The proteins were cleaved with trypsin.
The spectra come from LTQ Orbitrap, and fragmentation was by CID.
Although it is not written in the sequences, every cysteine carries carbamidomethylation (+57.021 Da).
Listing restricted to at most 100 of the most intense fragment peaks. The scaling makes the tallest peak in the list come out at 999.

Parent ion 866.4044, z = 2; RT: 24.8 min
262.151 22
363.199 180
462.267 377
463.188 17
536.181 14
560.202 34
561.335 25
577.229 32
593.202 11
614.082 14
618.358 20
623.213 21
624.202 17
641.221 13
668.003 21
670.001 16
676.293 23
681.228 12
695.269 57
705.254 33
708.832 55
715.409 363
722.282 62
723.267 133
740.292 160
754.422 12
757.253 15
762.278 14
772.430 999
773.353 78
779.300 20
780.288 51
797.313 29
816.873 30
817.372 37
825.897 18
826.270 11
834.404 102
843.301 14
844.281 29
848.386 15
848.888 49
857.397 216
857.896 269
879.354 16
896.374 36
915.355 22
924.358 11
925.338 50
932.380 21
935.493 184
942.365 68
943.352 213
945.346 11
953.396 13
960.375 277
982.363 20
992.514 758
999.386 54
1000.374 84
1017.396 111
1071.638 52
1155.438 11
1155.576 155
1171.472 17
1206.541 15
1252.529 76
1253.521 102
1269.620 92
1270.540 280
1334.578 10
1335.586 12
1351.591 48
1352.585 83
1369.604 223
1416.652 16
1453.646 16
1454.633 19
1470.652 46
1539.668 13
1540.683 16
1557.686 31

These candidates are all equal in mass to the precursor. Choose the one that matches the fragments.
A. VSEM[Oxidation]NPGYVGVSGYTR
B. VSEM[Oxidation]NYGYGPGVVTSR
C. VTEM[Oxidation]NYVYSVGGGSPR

VSEM[Oxidation]NYGYGPGVVTSR (B). b and y ions matched: 9 for A, 26 for B and 2 for C.

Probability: 99%
Interpreted peaks: [(262.151, "y2"), (363.199, "y3"), (462.267, "y4"), (463.188, "b4"), (560.202, "b5-NH3"), (561.335, "y5"), (577.229, "b5"), (618.358, "y6"), (676.293, "b6-CH4SO"), (708.832, "y13^2"), (715.409, "y7"), (722.282, "b6-H2O"), (723.267, "b6-NH3"), (740.292, "b6"), (754.422, "y8-H2O"), (772.430, "y8"), (773.353, "y14^2"), (779.300, "b7-H2O"), (780.288, "b7-NH3"), (797.313, "b7"), (816.873, "y15^2"), (817.372, "y15^2 M+1"), (834.404, "prec-CH4SO^2"), (857.397, "prec-H2O^2"), (857.896, "prec-NH3^2"), (896.374, "b8-CH4SO"), (932.380, "a8"), (935.493, "y9"), (942.365, "b8-H2O"), (943.352, "b8-NH3"), (953.396, "b9-CH4SO"), (960.375, "b8"), (992.514, "y10"), (999.386, "b9-H2O"), (1000.374, "b9-NH3"), (1017.396, "b9"), (1155.576, "y11"), (1171.472, "b11"), (1206.541, "b12-CH4SO"), (1252.529, "b12-H2O"), (1253.521, "b12-NH3"), (1269.620, "y12"), (1270.540, "b12"), (1351.591, "b13-H2O"), (1352.585, "b13-NH3"), (1369.604, "b13"), (1416.652, "y13"), (1470.652, "b14"), (1539.668, "b15-H2O"), (1540.683, "b15-H2O M+1"), (1557.686, "b15")]